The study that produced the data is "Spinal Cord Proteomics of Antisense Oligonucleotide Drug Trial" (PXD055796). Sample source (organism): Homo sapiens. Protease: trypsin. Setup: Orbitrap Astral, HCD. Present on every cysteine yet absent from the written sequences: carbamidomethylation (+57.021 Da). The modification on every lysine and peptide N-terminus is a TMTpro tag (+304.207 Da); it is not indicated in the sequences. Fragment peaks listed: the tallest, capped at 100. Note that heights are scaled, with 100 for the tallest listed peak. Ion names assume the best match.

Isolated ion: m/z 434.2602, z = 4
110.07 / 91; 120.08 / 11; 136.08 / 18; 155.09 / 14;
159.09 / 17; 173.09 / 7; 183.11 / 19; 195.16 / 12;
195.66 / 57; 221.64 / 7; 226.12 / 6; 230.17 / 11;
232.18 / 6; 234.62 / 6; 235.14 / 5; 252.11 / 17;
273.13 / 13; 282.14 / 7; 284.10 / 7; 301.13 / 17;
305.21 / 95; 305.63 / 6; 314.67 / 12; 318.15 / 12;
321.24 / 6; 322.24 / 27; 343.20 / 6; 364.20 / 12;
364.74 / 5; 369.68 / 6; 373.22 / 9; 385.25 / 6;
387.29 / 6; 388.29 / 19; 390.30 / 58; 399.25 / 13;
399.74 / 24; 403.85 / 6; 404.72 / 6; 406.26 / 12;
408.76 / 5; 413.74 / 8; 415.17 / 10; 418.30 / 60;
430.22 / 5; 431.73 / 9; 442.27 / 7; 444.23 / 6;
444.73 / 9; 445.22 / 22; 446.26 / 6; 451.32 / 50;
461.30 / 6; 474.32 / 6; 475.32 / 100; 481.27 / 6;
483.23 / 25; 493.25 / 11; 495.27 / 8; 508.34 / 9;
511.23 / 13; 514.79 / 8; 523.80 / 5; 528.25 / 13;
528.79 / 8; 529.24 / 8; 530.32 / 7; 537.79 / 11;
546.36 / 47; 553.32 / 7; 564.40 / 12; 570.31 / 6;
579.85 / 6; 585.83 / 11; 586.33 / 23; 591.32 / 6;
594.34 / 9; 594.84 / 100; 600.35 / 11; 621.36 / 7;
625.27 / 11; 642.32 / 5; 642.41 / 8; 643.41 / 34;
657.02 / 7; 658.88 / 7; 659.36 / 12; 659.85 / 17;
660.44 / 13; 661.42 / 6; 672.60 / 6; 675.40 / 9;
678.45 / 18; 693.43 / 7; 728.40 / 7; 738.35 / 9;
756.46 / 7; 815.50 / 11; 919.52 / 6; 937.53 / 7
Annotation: none
Putative IDs: none found